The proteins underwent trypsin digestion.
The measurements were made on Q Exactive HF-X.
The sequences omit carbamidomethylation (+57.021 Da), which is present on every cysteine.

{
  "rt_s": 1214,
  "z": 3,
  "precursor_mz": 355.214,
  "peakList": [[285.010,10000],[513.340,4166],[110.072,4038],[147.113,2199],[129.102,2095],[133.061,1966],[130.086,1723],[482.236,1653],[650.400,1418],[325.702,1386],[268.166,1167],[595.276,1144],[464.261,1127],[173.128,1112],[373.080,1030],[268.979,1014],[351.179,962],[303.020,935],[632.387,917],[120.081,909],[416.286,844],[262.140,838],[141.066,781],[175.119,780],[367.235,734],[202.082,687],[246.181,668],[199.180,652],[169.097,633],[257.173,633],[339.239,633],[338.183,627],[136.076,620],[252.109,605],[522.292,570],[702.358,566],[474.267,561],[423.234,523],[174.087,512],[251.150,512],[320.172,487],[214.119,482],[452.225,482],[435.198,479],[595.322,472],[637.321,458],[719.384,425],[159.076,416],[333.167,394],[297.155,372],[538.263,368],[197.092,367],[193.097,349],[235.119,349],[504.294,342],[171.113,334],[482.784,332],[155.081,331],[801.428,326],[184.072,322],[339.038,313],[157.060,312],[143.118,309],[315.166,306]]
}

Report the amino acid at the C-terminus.
K = lysine.

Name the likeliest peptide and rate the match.
VNSIHPGLVK 99%

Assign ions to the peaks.
imm(H) 110.072
y1-H2O+ 129.102
y1-NH3+ 130.086
y1+ 147.113
b2-NH3+ 197.092
b2+ 214.119
y2+ 246.181
y5++ 257.173
internal PGL 268.166
internal NSI-H2O 297.155
internal NSI 315.166
internal SIH-H2O 320.172
y6++ 325.702
internal SIH 338.183
internal PGLV 367.235
y4+ 416.286
internal NSIH 452.225
y9-NH3++ 474.267
y9++ 482.784
y5+ 513.340
y6+ 650.400
b8-NH3+ 801.428

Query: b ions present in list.
b2.